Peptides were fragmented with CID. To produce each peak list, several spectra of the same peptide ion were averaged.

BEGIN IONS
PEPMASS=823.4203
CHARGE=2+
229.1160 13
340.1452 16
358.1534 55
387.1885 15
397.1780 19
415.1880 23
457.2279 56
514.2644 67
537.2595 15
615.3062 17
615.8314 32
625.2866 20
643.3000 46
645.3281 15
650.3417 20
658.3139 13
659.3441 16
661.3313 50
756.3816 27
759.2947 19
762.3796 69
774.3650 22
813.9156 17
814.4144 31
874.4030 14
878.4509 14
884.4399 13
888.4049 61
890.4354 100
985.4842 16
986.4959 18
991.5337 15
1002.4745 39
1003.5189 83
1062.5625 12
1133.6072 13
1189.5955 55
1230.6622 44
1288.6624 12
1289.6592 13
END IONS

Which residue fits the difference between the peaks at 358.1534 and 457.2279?
They sit 99.0745 apart, and that matches valine (V) (residue mass 99.0684).

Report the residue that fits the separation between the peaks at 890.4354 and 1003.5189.
Gap 113.0835: leucine or isoleucine (L/I), residue mass 113.0841.

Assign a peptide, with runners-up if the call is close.
EVEVWLQTFGPGQR - 99%

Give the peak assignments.
514.2644  y5
661.3313  y6
762.3796  y7
890.4354  y8
1003.5189  y9
1288.6624  y11
229.1160  b2
358.1534  b3
457.2279  b4
643.3000  b5
756.3816  b6
884.4399  b7
985.4842  b8
986.4959  y9-NH3
340.1452  b3-H2O
625.2866  b5-H2O
615.3062  a5
397.1780  internal-EVW-H2O
415.1880  internal-EVW
1289.6592  y11 M+1

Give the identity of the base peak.
It is y8 at m/z 890.4354: the last 8 residues (QTFGPGQR), charge 1+.

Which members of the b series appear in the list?
b2, b3, b4, b5, b6, b7 and b8.

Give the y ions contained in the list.
y5, y6, y7, y8, y9 and y11.

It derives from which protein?
Auxin-binding protein 4 (ABP4, P33488), residues 81 to 94 (other genes whose proteins hold it: 1).